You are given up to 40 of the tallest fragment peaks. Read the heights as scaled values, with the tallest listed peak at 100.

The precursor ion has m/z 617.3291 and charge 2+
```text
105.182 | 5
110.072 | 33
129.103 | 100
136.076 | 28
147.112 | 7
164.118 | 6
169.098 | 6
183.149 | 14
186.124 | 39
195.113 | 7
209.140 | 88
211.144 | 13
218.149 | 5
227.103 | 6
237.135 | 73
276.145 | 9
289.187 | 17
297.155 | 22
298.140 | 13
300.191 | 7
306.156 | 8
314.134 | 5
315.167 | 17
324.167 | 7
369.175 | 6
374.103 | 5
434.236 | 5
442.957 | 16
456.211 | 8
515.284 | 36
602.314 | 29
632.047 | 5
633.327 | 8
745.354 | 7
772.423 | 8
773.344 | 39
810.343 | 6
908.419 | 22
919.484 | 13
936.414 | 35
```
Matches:
1. GKEFGISPEAAK | 99%
Monoisotopic mass: 1232.6401 Da | Bonds covered: 8 of 11 | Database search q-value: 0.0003 | Source protein: Phospho-N-acetylmuramoyl-pentapeptide-transferase (HMPREF9195_01673, A0AA87NLH9) | Location: 53-64 | Stretches of unproven order: G1-K2, G5-I6, P8-E9
What each peak is: 129.10 y1-H2O+ | 186.12 b2+ | 515.28 y5+ | 602.31 y6+ | 297.16 b3-H2O+ | 289.19 y3+ | 315.17 b3+ | 298.14 b3-NH3+ | 919.48 y9+ | 772.42 y8+ | 147.11 y1+ | 369.18 int. PEAA | 169.10 b2-NH3+ | 314.13 int. SPE | 218.15 y2+

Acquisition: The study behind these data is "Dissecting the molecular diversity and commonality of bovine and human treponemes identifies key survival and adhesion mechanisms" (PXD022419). Conditions of this sample: material: cell pellet. The protease here was trypsin. Spectrometer: Q Exactive.